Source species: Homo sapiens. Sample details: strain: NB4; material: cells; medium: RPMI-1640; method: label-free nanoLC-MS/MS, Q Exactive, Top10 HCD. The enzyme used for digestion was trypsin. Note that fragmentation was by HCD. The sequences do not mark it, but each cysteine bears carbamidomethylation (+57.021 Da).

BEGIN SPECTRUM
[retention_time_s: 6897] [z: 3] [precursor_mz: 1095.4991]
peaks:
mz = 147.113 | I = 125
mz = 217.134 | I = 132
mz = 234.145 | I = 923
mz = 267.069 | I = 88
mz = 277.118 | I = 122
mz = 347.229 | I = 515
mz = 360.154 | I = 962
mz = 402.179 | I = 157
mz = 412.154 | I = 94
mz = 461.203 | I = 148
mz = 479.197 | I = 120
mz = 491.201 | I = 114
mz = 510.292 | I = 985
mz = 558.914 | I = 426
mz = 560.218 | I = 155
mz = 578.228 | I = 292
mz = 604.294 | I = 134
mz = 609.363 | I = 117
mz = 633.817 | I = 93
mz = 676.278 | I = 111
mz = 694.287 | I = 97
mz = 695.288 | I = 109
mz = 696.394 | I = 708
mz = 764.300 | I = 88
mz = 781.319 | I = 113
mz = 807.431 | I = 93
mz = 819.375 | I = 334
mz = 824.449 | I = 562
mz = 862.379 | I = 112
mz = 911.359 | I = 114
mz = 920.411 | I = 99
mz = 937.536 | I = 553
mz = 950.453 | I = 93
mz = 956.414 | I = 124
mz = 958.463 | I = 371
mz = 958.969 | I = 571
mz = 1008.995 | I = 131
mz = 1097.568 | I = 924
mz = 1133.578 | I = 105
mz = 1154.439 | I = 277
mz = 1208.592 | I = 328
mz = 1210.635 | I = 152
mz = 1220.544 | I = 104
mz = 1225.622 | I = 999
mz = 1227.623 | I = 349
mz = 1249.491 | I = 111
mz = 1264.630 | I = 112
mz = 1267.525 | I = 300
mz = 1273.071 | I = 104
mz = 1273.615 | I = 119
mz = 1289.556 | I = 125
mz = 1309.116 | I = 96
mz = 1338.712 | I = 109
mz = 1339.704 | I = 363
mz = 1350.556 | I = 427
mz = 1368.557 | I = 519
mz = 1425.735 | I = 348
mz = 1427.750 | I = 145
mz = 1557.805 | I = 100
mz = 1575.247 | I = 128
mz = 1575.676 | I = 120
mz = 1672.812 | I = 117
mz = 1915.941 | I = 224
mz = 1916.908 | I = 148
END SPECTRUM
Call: AMFESQSEDELTPFDMSIQCIQSVYISK with an M+1 precursor
Assignment confidence: 90%
Could also be: none
Formula: C142H219N33O50S3
Calculated monoisotopic mass: 3282.4771 Da
Intensity explained: 76%
Backbone bonds with an ion: 18 of 27
Species: Homo sapiens
Order not shown by the fragments: A1-E4, S5-Q6, E8-E10, P13-M16
Peak labels: 147.11 = y1; 234.15 = y2; 347.23 = y3; 510.29 = y4; 609.36 = y5; 696.39 = y6; 824.45 = y7; 937.54 = y8; 1097.57 = y9; 1225.62 = y10; 1338.71 = y11; 1425.74 = y12; 1915.94 = y16; 958.46 = y16++; 1009.00 = y17++; 479.20 = b4; 694.29 = b6; 781.32 = b7; 1154.44 = b10; 1267.53 = b11; 1368.56 = b12; 807.43 = y7-NH3; 1208.59 = y10-NH3; 676.28 = b6-H2O; 764.30 = b7-NH3; 1249.49 = b11-H2O; 1350.56 = b12-H2O; 277.12 = internal FE; 360.15 = internal PFD; 402.18 = internal IQC; 461.20 = internal TPFD; 578.23 = internal PFDMS; 695.29 = b6 iso1; 958.97 = y16++ iso1; 1339.70 = y11 iso1